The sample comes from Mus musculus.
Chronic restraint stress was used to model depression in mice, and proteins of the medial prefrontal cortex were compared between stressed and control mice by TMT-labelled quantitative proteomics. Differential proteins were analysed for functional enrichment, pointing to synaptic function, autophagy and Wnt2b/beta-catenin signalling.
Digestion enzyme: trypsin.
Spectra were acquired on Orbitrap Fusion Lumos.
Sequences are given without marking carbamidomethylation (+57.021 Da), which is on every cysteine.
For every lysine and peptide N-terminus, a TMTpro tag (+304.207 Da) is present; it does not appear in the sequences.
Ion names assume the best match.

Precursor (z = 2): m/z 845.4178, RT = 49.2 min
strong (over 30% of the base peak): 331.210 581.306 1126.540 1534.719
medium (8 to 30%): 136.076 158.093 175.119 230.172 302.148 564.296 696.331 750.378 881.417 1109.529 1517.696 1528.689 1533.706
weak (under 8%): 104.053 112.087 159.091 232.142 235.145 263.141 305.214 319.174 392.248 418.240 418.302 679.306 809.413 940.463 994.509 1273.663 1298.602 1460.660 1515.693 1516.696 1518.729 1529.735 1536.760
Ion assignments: {"581.306": "y5", "1126.540": "y9", "175.119": "y1", "750.378": "b4", "564.296": "b3", "881.417": "b5", "1109.529": "b7", "136.076": "Imm-Y", "302.148": "y3-NH3", "696.331": "y6", "158.093": "y1-NH3", "940.463": "y8", "392.248": "b1", "319.174": "y3", "104.053": "Imm-M", "159.091": "Imm-W", "305.214": "cleaved tag", "809.413": "y7", "232.142": "y2", "994.509": "b6", "679.306": "y6-NH3", "418.240": "y4", "112.087": "Imm-R-NH3", "235.145": "YV-CO internal", "263.141": "YV internal", "1298.602": "y11"}
Peptide matches:
1. SGDWMIDYVSGR | 0.99
Modified residues: only the fixed ones
Explained intensity: 69%
Backbone bonds with an ion: 10 of 11
Neutral mass: 1688.821 Da